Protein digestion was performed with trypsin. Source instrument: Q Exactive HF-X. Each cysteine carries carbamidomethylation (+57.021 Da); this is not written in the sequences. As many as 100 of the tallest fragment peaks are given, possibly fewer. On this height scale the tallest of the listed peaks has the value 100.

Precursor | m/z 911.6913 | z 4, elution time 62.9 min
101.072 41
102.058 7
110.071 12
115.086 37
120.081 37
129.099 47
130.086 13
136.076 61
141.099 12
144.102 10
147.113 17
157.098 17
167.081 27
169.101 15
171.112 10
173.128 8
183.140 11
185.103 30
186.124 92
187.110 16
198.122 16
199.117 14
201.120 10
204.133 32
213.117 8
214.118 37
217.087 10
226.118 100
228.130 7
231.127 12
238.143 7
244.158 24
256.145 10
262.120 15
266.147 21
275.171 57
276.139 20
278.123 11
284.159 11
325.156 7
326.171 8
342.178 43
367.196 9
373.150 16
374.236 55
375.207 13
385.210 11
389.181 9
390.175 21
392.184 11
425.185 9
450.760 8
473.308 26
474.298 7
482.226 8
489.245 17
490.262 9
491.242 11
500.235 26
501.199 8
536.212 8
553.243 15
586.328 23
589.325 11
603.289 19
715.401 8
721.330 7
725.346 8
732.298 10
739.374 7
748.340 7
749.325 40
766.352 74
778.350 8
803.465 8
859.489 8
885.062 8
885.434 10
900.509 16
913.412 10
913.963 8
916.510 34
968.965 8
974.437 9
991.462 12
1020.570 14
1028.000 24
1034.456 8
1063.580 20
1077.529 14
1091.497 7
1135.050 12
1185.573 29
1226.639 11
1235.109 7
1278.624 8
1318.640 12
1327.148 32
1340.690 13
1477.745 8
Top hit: NVQFNYPQPSVTDVTQNSFHNYFGGSEIVVAGK (confidence 99%)
Formula: C164H239N43O52 | Explained intensity: 65% | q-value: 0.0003 | Precursor neutral mass: 3642.736 Da | Order not fixed by the main ion series: N1-V2, P7-Q8, T15-F19, G25-I28
Ion assignments: imm(Q) at 101.072 | imm(H) at 110.071 | imm(F) at 120.081 | y1-NH3 at 130.086 | imm(Y) at 136.076 | y1 at 147.113 | internal VA at 171.112 | a2 at 186.124 | y2-NH3 at 187.110 | internal PQ-CO at 198.122 | y2 at 204.133 | b2 at 214.118 | internal PQ at 226.118 | internal FN at 262.120 | y3 at 275.171 | internal PSV at 284.159 | b3 at 342.178 | y4 at 374.236 | internal PSVT at 385.210 | internal YPQ at 389.181 | internal QFN at 390.175 | internal FNY at 425.185 | y5 at 473.308 | b4 at 489.245 | internal PSVTD at 500.235 | internal QFNY at 553.243 | b5 at 603.289 | y14++ at 739.374 | b6-H2O at 748.340 | b6-NH3 at 749.325 | b6 at 766.352 | y9 at 859.489 | y10 at 916.510 | y18-NH3++ at 968.965 | b8-NH3 at 974.437 | b8 at 991.462 | y19++ at 1028.000 | y11 at 1063.580 | y20++ at 1077.529 | y21++ at 1135.050 | y22++ at 1185.573 | y12 at 1226.639 | y23++ at 1235.109 | y24++ at 1278.624 | y25-NH3++ at 1318.640 | y25++ at 1327.148 | y13 at 1340.690 | y14 at 1477.745